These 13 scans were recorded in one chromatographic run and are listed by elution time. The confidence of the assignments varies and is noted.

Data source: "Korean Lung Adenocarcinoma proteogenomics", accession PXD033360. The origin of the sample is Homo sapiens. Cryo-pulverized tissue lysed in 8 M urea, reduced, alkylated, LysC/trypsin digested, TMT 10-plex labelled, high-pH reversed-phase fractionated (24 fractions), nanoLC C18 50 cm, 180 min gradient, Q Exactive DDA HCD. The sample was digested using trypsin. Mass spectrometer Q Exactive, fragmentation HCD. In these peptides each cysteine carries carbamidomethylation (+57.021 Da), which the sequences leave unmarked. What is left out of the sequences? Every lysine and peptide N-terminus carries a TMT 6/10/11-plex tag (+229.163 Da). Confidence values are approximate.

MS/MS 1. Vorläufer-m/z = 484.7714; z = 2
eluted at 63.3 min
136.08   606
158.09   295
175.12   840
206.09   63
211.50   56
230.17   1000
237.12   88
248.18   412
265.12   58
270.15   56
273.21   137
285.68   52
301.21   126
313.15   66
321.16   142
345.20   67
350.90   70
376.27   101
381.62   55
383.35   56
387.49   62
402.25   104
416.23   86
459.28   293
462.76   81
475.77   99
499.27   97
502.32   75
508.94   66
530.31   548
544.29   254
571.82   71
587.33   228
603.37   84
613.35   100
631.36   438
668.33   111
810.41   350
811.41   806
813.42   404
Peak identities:
ion	m/z
y1 +R	175.12
y6	668.33
b1 +A	301.21
b2 +T	402.25
b3 +G	459.28
b4 +A	530.31
b5 +T	631.36
y1-17	158.09
y2-17	321.16
b5-18	613.35
a1	273.21
a4	502.32
a5	603.37
prec-18^2	475.77
int. TY-28	237.12
int. TY	265.12
immonium Y	136.08
tag ion	230.17
Rank 1: ATGATYR (90%)
Mods: only the fixed ones
Formula: C39[13C]4H70N11[15N]O13
Precursor mass error: -0.8 ppm
Residues whose order the peaks leave open: none

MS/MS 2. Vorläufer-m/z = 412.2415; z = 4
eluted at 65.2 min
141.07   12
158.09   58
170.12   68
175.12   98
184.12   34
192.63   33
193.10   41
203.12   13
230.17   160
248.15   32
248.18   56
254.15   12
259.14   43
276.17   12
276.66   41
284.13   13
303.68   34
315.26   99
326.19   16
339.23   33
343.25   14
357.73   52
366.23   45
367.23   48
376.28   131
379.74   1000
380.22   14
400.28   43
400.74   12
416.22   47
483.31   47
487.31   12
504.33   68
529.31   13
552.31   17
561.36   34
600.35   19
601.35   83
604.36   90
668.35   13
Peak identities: none made
Rank 1: unassigned

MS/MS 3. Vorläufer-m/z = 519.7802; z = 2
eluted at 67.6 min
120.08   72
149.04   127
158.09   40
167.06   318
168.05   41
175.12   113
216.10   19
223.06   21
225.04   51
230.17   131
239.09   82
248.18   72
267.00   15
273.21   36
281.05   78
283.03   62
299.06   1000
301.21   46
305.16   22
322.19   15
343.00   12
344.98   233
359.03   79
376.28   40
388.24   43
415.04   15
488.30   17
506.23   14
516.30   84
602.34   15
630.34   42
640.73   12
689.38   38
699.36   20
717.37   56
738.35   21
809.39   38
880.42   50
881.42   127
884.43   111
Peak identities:
ion	m/z
y1 +R	175.12
y8	738.35
b1 +A	301.21
b2 +S	388.24
b4 +GA	516.30
y1-17	158.09
y5-17	506.23
a1	273.21
a4	488.30
tag ion	230.17
Rank 1: ASGAGAGYR (65%)

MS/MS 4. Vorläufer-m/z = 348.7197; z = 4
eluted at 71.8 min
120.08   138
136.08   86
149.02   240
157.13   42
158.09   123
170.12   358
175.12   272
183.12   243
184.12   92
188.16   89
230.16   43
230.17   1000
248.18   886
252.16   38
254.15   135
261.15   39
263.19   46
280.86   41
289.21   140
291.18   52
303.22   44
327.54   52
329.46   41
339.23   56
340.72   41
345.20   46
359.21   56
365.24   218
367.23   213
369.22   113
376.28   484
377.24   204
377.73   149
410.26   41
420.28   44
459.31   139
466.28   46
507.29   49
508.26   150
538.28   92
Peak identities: none made
Rank 1: unidentified

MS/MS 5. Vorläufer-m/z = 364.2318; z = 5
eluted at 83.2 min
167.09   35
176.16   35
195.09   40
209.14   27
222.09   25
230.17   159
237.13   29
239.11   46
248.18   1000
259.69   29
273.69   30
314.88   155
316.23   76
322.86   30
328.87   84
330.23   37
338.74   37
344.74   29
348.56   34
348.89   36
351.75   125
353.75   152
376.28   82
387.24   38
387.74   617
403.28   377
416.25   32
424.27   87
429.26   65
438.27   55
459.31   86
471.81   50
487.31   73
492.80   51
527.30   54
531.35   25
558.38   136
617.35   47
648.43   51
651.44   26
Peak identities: none made
Rank 1: unidentified

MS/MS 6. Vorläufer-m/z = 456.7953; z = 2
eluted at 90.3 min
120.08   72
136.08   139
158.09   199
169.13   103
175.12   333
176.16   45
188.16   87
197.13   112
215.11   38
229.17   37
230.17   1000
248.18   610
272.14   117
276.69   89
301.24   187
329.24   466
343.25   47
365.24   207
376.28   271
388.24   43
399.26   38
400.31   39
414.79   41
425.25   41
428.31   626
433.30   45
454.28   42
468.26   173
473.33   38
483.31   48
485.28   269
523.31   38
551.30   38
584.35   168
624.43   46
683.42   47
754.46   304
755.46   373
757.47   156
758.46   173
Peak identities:
ion	m/z
y1 +R	175.12
y5	485.28
y6 +V	584.35
b1 +V	329.24
b2 +V	428.31
b4 +PV	624.43
y1-17	158.09
y2-17	215.11
y3-17	272.14
y5-17	468.26
a1	301.24
a2	400.31
tag ion	230.17
Rank 1: VVPVGGR (60%)

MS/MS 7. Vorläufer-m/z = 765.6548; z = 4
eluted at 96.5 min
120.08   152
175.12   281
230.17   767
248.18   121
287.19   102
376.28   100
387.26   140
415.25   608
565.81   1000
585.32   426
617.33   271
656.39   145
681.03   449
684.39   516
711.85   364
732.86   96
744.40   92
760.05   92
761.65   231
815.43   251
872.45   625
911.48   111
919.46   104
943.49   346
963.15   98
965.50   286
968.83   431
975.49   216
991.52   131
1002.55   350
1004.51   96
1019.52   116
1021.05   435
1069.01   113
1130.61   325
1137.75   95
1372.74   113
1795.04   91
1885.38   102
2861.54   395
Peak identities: none made
Rank 1: no peptide assigned

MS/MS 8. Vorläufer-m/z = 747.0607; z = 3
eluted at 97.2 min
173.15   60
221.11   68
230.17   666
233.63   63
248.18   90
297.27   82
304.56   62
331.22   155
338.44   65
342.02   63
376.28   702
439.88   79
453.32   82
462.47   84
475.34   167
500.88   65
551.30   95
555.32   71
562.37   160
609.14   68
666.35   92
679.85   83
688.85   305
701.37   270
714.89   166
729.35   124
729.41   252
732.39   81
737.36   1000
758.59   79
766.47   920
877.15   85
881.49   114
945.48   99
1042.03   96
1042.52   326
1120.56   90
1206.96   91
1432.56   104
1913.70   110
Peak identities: none made
Rank 1: not identified

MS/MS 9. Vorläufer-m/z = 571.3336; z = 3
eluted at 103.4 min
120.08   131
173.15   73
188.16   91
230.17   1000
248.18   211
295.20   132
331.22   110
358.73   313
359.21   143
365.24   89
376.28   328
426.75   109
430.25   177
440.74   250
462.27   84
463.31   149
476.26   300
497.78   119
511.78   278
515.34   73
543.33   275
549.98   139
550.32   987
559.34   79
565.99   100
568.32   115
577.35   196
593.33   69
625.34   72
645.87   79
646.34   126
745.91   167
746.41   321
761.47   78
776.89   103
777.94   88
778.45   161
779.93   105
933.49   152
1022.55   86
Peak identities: none made
Rank 1: unidentified

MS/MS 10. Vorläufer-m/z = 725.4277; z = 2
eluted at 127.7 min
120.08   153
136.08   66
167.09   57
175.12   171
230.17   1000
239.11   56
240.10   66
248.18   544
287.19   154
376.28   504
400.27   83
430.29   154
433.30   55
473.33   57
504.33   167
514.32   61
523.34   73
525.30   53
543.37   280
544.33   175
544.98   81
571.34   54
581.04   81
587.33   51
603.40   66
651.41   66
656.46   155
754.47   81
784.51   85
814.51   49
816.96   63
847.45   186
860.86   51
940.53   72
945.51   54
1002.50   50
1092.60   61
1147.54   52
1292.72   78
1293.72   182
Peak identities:
ion	m/z
y1 +K	376.28
y2 +Q	504.33
y3 +V	603.40
b1 +G	287.19
b2 +I	400.27
b3 +N	514.32
b4 +G	571.34
b6 +FE	847.45
immonium F	120.08
tag ion	230.17
Rank 1: GINGFEVQK (95%)
Mods: only the fixed ones
Formula: C60[13C]8H110N14[15N]2O18
Precursor mass error: +1.1 ppm
Residues whose order the peaks leave open: F5-E6

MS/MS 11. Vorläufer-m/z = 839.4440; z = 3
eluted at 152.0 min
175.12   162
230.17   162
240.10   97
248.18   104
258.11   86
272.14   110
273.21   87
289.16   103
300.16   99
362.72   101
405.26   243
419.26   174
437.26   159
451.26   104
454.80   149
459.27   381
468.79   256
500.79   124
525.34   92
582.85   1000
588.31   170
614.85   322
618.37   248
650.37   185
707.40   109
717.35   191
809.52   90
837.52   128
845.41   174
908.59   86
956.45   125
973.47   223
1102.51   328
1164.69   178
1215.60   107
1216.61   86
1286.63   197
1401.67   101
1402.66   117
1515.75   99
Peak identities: none made
Rank 1: unidentified

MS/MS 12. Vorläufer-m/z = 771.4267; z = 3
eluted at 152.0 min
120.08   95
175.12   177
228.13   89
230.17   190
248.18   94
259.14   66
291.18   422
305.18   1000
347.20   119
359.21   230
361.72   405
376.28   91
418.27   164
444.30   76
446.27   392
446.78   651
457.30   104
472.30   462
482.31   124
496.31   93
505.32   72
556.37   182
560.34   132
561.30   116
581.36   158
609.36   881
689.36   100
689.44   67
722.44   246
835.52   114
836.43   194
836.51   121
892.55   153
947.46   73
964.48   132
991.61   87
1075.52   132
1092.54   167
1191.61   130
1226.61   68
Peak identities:
ion	m/z
y1 +K	376.28
y2 +E	505.32
y4 +AL	689.44
y5 +F	836.51
b2 +NL	457.30
b3 +V	556.37
b9	1226.61
immonium F	120.08
tag ion	230.17
Rank 1: NLVPEEADEHLFALEK (65%)

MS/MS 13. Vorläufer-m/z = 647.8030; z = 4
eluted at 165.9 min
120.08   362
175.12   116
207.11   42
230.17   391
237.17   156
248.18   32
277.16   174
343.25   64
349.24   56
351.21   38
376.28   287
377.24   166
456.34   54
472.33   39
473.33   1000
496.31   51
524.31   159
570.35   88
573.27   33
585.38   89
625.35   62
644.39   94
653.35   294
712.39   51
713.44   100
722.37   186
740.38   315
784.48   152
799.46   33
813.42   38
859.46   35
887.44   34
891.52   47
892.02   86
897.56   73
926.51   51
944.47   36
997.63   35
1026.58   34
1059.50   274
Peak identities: none made
Rank 1: unassigned